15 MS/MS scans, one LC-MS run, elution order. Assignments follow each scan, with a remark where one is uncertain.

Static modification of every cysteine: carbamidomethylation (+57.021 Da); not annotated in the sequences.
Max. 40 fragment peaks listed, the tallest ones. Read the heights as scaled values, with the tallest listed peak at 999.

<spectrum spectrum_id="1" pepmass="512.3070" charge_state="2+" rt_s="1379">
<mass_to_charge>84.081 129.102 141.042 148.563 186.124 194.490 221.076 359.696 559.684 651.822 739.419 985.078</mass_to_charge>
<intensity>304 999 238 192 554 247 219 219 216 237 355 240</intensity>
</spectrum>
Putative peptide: GKVNIVTHR
Estimated confidence: likely, 80%
Alternative assignments: anything else [unlikely, 20%]
Assignments: y6 = 739.42, b2 +GK = 186.12, imm. K-NH3 = 84.08

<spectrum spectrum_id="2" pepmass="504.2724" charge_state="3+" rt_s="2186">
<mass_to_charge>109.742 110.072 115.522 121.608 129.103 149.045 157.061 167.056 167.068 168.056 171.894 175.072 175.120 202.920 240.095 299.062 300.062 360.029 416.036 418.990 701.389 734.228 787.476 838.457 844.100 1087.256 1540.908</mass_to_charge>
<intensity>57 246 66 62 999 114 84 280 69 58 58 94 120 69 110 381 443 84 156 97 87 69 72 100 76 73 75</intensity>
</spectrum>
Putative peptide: no confident match

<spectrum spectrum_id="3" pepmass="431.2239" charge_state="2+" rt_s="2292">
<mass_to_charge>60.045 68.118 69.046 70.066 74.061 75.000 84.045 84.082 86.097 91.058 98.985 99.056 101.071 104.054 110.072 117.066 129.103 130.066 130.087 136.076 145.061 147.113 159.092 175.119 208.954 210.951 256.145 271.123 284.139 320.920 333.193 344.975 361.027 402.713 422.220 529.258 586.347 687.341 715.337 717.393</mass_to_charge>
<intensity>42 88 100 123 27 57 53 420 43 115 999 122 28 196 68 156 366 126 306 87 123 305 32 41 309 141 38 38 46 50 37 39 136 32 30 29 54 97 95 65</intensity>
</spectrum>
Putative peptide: GSMRPWK
Estimated confidence: likely, 80%
Alternative assignments: anything else [unlikely, 20%]
Assignments: y1 +K = 147.11, y2 +W = 333.19, y4 +RP = 586.35, y5 +M = 717.39, y6 2+ +S = 402.71, b2 +GS = 145.06, b5 +MRP = 529.26, b6 +W = 715.34, y1-H2O = 129.10, y1-NH3 = 130.09, a2 = 117.07, a6 = 687.34, parent-H2O 2+ = 422.22, imm. S = 60.05, imm. P = 70.07, imm. K-NH3 = 84.08, imm. M = 104.05, imm. W = 159.09

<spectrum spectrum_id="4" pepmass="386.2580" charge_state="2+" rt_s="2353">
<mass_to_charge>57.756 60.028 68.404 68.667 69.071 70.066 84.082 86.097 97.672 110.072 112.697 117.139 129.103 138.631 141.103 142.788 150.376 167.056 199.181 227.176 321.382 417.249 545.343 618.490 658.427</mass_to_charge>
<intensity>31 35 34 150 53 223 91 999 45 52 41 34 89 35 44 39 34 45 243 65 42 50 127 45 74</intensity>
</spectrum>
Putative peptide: LLKVNGK
Estimated confidence: possible, 55%
Alternative assignments: anything else [possible, 45%]
Assignments: y4 = 417.25, y5 +K = 545.34, y6 +L = 658.43, b2 +LL = 227.18, y1-H2O = 129.10, a2 = 199.18, imm. K-NH3 = 84.08, imm. L/I = 86.10

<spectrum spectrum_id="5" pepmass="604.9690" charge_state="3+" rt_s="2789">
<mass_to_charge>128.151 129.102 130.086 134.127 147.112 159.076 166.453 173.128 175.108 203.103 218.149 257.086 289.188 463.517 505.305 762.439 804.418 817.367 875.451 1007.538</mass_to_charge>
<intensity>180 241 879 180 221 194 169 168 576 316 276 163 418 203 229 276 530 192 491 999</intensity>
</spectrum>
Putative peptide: not identified

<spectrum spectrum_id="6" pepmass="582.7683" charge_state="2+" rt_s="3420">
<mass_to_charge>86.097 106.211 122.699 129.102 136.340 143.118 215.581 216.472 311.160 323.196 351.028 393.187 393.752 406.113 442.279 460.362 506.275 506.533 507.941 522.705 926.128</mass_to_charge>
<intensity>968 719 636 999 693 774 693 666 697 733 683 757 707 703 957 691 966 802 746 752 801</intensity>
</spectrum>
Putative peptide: unidentified

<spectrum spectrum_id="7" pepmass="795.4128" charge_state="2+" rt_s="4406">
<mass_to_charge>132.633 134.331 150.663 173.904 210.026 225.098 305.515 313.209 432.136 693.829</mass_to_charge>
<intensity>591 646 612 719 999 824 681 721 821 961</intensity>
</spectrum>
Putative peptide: not identified

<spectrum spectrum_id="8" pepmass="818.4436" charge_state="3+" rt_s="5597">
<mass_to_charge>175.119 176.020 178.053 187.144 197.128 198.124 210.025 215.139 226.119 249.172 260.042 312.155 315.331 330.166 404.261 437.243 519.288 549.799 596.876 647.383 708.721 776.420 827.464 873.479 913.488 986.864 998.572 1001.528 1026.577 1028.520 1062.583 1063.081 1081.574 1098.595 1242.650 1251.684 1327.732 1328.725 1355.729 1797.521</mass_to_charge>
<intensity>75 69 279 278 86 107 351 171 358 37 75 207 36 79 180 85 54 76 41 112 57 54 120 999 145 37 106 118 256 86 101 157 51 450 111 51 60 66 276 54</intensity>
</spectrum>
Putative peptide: GLSAVAIGSVPGGAAFFVGYDLTKR
Estimated confidence: possible, 45%
Alternative assignments: anything else [possible, 55%]
Assignments: y1 +R = 175.12, y3 +TK = 404.26, y9 = 1098.60, y9 2+ = 549.80, y21 2+ = 1063.08, b16 = 1355.73, y9-NH3 = 1081.57, a16 = 1327.73, int(DLT-H2O) = 312.16, int(DLT) = 330.17, a16 isotope = 1328.73

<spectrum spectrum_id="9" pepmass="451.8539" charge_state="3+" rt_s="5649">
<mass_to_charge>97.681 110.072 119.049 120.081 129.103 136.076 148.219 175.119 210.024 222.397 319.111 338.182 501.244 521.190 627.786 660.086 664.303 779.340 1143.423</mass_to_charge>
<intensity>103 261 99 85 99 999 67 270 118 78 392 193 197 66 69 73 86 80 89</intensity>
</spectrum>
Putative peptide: no confident match

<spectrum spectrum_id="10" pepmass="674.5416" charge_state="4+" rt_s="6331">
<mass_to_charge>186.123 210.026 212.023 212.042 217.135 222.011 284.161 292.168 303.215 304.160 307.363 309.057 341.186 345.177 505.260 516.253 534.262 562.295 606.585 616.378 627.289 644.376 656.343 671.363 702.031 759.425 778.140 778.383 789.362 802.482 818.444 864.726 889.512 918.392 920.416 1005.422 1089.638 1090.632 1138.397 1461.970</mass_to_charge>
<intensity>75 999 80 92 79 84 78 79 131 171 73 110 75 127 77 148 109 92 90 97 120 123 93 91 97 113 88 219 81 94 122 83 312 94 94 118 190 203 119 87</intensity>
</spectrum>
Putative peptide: not identified

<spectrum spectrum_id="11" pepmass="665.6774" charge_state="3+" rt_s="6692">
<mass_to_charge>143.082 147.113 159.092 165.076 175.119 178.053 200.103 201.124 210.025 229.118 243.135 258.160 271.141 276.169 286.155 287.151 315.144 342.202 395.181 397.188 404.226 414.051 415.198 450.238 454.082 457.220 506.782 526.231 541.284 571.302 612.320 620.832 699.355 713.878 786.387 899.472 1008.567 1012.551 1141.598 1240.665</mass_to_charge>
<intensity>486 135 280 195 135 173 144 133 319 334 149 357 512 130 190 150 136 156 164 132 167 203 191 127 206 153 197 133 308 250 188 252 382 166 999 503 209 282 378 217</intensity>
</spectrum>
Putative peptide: not identified

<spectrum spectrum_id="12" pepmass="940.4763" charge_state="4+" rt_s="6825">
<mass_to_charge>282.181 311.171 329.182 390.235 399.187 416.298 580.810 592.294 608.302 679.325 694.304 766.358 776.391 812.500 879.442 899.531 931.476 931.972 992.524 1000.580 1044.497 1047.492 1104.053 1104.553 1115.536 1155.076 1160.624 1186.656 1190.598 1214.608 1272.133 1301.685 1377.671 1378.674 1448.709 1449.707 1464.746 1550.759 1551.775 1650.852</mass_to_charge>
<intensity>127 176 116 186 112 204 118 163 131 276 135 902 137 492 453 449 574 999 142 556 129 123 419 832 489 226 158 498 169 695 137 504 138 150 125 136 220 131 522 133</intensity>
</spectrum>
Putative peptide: none found
Seems to contain ions of: LLTGYHTEEAVYATPNYGDRVSGTPALLSSSDAATK (4+), giving y4 = 390.24, y6 = 592.29, y7 = 679.33, y8 = 766.36, y9 = 879.44, y10 = 992.52, b9 = 1044.50, b10 = 1115.54, b11 = 1214.61, b12 = 1377.67, b13 = 1448.71

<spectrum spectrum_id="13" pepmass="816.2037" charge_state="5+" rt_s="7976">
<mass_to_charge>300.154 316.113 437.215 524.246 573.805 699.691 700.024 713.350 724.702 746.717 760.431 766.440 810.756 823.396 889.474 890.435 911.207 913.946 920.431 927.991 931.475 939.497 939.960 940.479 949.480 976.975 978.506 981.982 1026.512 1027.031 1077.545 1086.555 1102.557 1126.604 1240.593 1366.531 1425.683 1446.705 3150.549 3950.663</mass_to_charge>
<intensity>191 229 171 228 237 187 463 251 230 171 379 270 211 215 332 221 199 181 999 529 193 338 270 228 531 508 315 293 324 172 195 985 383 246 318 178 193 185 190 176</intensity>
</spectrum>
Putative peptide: unassigned

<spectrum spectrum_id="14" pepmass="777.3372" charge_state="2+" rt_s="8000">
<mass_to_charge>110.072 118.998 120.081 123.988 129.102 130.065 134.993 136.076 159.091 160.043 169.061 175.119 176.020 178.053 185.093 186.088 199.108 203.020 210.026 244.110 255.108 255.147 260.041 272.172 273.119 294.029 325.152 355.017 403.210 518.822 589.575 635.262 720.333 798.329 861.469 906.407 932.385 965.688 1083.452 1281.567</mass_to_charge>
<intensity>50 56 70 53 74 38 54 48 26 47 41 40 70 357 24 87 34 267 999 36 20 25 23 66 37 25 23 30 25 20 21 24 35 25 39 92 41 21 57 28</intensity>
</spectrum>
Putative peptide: none found

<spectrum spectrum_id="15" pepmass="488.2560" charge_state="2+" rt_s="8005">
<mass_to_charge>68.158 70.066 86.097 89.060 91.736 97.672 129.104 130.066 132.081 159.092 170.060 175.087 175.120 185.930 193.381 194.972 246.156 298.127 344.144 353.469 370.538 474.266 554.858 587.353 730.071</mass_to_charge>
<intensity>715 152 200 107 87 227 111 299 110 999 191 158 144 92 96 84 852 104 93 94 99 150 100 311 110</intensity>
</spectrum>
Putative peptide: not identified

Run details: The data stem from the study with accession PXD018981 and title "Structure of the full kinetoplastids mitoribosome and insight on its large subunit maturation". The study's record names Leishmania tarentolae and Trypanosoma cruzi cruzi. The proteins were cleaved with trypsin. Instrument: Q Exactive.